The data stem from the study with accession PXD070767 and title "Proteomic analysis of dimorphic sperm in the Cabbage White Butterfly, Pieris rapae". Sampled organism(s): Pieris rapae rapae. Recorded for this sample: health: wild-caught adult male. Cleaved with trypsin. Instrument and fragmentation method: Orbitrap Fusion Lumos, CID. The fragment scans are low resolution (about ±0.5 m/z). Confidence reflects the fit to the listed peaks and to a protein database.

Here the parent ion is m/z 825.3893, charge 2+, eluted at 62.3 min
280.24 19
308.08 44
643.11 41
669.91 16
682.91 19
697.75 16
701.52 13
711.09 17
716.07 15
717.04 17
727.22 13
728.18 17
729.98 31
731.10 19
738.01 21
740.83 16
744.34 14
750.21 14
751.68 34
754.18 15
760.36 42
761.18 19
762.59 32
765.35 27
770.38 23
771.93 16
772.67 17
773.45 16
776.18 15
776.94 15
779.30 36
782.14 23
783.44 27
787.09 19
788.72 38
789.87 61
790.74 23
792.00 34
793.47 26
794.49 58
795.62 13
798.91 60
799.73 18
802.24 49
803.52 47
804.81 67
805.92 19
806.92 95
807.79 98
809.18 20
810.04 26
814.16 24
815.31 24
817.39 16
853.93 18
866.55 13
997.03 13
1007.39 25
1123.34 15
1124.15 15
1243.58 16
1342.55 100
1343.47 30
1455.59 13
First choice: [+57.0215]-HIYGDSPNC[+57.0215]AAFLK
How sure: tentative
Explained peaks:
mz,ion
1342.55,y12
308.08,b2
643.11,b5
1343.47,y12 13C
1007.39,y9
809.18,b7-H2O
728.18,y13²⁺
1243.58,b11
1455.59,y13